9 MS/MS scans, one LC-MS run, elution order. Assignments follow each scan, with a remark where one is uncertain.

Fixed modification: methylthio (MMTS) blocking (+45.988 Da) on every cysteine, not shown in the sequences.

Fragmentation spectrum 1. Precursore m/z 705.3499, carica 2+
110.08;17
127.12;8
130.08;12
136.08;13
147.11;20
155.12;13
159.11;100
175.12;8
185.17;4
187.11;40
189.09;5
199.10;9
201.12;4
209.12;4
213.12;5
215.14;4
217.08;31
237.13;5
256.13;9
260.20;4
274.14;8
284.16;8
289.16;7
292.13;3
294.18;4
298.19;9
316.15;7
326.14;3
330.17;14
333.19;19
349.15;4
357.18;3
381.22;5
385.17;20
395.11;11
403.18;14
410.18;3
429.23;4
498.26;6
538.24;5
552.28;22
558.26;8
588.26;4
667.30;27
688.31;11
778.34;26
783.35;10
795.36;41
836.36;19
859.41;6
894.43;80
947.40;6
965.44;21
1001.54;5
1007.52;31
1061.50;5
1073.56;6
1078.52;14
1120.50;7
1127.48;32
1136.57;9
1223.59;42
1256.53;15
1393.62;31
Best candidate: SVSEIVQDGNSFK
Conf.: confident, 99%
PTMs: none | Neutral mass: 1408.685 Da
Matched peaks: 147.11 = y(1), 294.18 = y(2), 381.22 = y(3), 552.28 = y(5), 667.30 = y(6), 795.36 = y(7), 894.43 = y(8), 1007.52 = y(9), 1223.59 = y(11), 274.14 = b(3), 403.18 = b(4), 778.34 = y(7)-NH3, 256.13 = b(3)-H2O, 385.17 = b(4)-H2O, 498.26 = b(5)-H2O, 316.15 = int VSE, 330.17 = int SEI, 349.15 = int NSF

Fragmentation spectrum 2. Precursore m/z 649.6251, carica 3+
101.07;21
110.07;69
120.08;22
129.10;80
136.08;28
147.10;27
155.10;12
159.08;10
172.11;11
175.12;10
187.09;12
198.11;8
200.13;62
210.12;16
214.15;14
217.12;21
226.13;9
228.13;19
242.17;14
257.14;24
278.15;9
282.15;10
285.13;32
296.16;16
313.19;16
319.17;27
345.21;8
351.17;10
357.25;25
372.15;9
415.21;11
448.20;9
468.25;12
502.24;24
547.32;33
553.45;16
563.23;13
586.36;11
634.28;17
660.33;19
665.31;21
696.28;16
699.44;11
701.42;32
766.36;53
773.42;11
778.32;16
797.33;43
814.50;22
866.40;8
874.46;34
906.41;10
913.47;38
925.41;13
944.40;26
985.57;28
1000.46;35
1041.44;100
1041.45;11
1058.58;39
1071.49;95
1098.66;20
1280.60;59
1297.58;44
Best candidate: HFYDQSKPFTCLDGSR
Conf.: confident, 99%
PTMs: only the fixed ones | Neutral mass: 1945.853 Da
Matched peaks: 175.12 = y(1), 319.17 = y(3), 696.28 = y(6), 797.33 = y(7), 944.40 = y(8), 1041.45 = y(9), 285.13 = b(2), 448.20 = b(3), 563.23 = b(4), 778.32 = b(6), 906.41 = b(7), 502.24 = b(8)++, 257.14 = a(2), 313.19 = int SKP, 101.07 = immonium Q, 110.07 = immonium H, 120.08 = immonium F, 136.08 = immonium Y

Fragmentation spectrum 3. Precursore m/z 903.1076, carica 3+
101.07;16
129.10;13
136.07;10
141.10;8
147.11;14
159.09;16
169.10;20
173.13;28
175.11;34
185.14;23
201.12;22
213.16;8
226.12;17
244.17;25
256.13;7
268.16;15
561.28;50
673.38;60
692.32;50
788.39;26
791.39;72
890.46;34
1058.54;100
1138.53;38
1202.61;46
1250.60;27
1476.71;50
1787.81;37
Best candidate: TVTSQWKEEDSTLGSPAVVMPTMGR
Conf.: probable, 90%
PTMs: none | Neutral mass: 2706.301 Da
Matched peaks: 561.28 = y(5), 692.32 = y(6), 791.39 = y(7), 890.46 = y(8), 1058.54 = y(10), 1202.61 = y(12), 201.12 = b(2), 173.13 = a(2), 141.10 = int PA-CO, 169.10 = int PA, 256.13 = int SPA, 268.16 = int PAV, 101.07 = immonium Q, 159.09 = immonium W

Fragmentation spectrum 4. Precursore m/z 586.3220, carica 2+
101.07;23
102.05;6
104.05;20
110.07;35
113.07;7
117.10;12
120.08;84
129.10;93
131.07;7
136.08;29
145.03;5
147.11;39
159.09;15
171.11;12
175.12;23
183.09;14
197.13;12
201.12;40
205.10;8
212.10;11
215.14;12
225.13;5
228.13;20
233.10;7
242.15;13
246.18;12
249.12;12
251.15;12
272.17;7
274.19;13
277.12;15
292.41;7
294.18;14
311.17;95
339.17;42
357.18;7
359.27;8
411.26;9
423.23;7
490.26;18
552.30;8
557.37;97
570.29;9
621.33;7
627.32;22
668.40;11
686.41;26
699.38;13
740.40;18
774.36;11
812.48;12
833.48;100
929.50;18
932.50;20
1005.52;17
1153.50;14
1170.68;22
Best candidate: (pyro)-QAGVFEPTLVK
Conf.: confident, 99%
PTMs: cyclisation to pyroglutamate on the N-terminus | Neutral mass: 1170.629 Da
Matched peaks: 246.18 = y(2), 359.27 = y(3), 557.37 = y(5), 686.41 = y(6), 833.48 = y(7), 339.17 = b(4), 129.10 = y(1)-H2O, 668.40 = y(6)-H2O, 212.10 = a(3), 311.17 = a(4), 228.13 = int AGV, 411.26 = int PTLV, 101.07 = immonium Q, 120.08 = immonium F

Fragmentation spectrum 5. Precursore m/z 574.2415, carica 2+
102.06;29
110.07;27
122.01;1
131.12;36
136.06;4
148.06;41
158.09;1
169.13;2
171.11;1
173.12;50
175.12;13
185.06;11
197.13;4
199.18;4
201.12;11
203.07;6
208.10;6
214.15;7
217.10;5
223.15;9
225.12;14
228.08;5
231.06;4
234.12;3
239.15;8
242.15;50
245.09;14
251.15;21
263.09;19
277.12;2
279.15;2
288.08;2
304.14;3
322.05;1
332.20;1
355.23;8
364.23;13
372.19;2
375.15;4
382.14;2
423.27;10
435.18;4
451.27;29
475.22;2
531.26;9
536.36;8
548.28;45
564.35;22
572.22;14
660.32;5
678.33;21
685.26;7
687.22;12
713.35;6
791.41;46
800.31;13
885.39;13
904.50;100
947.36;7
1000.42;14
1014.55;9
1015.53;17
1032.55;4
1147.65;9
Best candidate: SLLHLCGDDE
Conf.: confident, 99%
PTMs: only the fixed ones | Neutral mass: 1146.468 Da
Matched peaks: 148.06 = y(1), 263.09 = y(2), 947.36 = y(8), 201.12 = b(2), 451.27 = b(4), 564.35 = b(5), 713.35 = b(6), 885.39 = b(8), 1000.42 = b(9), 423.27 = a(4), 536.36 = a(5), 288.08 = int GDD, 322.05 = int CGD, 364.23 = int LLH, 102.06 = immonium E, 110.07 = immonium H

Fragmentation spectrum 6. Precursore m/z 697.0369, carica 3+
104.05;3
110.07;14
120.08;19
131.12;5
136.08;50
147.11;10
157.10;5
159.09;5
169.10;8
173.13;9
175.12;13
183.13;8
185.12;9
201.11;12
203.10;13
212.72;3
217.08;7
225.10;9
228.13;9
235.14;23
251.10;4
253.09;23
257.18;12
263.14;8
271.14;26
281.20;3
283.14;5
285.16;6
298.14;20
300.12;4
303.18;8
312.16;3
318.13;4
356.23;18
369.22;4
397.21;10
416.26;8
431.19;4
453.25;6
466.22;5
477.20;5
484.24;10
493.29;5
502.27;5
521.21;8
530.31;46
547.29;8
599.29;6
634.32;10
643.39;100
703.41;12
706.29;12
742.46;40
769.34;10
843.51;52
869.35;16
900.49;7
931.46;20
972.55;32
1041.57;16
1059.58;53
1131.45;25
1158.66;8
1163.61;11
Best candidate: VGNIYSPAEVSETVINIQR
Conf.: confident, 99%
PTMs: none | Neutral mass: 2088.089 Da
Matched peaks: 175.12 = y(1), 303.18 = y(2), 416.26 = y(3), 530.31 = y(4), 643.39 = y(5), 742.46 = y(6), 843.51 = y(7), 972.55 = y(8), 1059.58 = y(9), 157.10 = b(2), 271.14 = b(3), 547.29 = b(5), 634.32 = b(6), 931.46 = b(9), 1041.57 = y(9)-H2O, 169.10 = int PA, 217.08 = int SE, 228.13 = int NI, 251.10 = int YS, 298.14 = int PAE, 300.12 = int SET-H2O, 318.13 = int SET, 397.21 = int PAEV, 484.24 = int PAEVS, 136.08 = immonium Y

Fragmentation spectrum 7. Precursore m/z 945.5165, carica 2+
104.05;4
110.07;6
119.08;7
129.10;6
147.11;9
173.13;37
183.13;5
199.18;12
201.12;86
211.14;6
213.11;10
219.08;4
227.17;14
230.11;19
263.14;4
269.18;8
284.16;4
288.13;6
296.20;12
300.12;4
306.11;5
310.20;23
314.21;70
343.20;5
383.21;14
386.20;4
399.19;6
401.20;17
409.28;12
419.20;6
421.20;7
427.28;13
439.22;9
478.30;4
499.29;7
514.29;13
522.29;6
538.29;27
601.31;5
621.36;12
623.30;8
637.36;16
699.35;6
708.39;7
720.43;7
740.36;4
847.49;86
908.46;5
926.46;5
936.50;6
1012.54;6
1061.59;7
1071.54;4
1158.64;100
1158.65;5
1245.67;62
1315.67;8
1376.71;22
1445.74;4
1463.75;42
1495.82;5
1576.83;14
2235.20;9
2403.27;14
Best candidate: TVILSMSPDVPLVVEYK
Conf.: confident, 99%
PTMs: none | Neutral mass: 1889.018 Da
Matched peaks: 439.22 = y(3), 538.29 = y(4), 637.36 = y(5), 847.49 = y(7), 1061.59 = y(9), 1158.64 = y(10), 1245.67 = y(11), 1376.71 = y(12), 1463.75 = y(13), 1576.83 = y(14), 201.12 = b(2), 314.21 = b(3), 129.10 = y(1)-H2O, 421.20 = y(3)-H2O, 522.29 = y(9)-H2O++, 1445.74 = y(13)-H2O, 296.20 = b(3)-H2O, 409.28 = b(4)-H2O, 926.46 = b(9)-H2O, 173.13 = a(2), 936.50 = parent-H2O++, 199.18 = int IL-CO, 219.08 = int SM, 227.17 = int IL, 300.12 = int SPD, 306.11 = int SMS, 399.19 = int SPDV, 419.20 = int LSMS, 621.36 = int PDVPLV, 104.05 = immonium M

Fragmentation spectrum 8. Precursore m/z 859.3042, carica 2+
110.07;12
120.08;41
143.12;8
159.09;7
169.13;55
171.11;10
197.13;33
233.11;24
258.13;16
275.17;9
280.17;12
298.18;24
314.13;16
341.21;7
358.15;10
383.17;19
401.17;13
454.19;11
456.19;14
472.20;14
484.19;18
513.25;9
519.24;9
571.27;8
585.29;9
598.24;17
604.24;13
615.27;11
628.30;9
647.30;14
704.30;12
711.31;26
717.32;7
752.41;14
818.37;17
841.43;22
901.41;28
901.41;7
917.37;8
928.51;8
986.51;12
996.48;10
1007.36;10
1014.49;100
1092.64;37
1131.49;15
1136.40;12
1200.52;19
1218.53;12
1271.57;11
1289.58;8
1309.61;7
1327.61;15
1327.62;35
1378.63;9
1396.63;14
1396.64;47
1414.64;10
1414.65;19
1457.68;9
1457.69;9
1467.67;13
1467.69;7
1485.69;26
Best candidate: GDFCLECDDGYFNK
Conf.: possible, 60%
Other possibilities: anything else [possible, 40%]
Neutral mass: 1716.594 Da
Matched peaks: 628.30 = y(5), 1007.36 = y(8), 1136.40 = y(9), 120.08 = immonium F

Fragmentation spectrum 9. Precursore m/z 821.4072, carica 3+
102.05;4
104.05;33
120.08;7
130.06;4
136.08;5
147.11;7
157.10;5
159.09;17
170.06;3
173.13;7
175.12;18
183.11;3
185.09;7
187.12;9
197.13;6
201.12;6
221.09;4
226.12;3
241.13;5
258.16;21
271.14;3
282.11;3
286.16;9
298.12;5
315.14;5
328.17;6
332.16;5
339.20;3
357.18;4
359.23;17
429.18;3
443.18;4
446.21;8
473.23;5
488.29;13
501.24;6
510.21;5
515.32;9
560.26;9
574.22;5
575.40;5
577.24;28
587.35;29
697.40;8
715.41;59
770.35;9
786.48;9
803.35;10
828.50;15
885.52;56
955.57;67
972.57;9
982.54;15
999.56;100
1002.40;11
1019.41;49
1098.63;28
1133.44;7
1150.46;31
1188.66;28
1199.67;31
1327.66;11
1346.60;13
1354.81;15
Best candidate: SPFNMPESEMLTVNGIQVEAIR
Conf.: confident, 99%
PTMs: none | Neutral mass: 2461.200 Da
Matched peaks: 175.12 = y(1), 488.29 = y(4), 587.35 = y(5), 715.41 = y(6), 828.50 = y(7), 885.52 = y(8), 999.56 = y(9), 1098.63 = y(10), 1199.67 = y(11), 185.09 = b(2), 332.16 = b(3), 446.21 = b(4), 577.24 = b(5), 803.35 = b(7), 1019.41 = b(9), 1150.46 = b(10), 697.40 = y(6)-H2O, 982.54 = y(9)-NH3, 429.18 = b(4)-NH3, 1002.40 = b(9)-NH3, 1133.44 = b(10)-NH3, 1346.60 = b(12)-H2O, 157.10 = a(2), 173.13 = int TV-CO, 183.11 = int TV-H2O, 201.12 = int TV, 271.14 = int VNG, 574.22 = int PESEM, 104.05 = immonium M, 120.08 = immonium F

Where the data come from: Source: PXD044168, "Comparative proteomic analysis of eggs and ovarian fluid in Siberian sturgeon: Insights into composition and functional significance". The sample is from Acipenser baerii. The protein sample was treated with trypsin for digestion. The mass spectrometer was Orbitrap Exploris 480.